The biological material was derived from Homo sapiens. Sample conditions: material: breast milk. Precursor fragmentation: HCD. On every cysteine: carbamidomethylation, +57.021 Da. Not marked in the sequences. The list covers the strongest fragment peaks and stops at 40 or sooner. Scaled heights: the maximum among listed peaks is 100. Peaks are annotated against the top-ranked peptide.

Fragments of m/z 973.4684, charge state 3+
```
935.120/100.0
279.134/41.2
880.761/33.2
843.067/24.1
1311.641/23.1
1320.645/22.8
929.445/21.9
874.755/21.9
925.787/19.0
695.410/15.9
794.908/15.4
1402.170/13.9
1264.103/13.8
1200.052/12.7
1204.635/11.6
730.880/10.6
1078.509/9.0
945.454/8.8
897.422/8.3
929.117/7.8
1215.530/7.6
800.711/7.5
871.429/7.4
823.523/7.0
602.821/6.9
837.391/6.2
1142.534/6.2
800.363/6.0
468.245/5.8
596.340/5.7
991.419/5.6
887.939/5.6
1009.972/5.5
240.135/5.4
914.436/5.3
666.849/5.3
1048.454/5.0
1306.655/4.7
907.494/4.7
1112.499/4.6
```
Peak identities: b2 240.14; y2 279.13; b4 468.25; b5 596.34; b10++ 602.82; b11++ 666.85; b6 695.41; b12++ 730.88; b13++ 794.91; b15++ 887.94; b16++ 945.45; b17++ 1009.97; y17++ 1048.45; b18++ 1078.51; y18++ 1112.50; b19++ 1142.53; b20++ 1200.05; b10 1204.64; b21++ 1264.10; b22-H2O++ 1311.64; b22++ 1320.65; b23++ 1402.17
Assignment: (-17.03)-QKVEKVKHEDQQQGEDEHQDKIYP [99%]
Mods: cyclisation to pyroglutamate on the N-terminus | Elemental formula: C125H192N36O45 | Error: -0.3 ppm | Source protein: Beta-casein (CSN2, P05814) | Species: Homo sapiens | Measured neutral mass: 2917.383 Da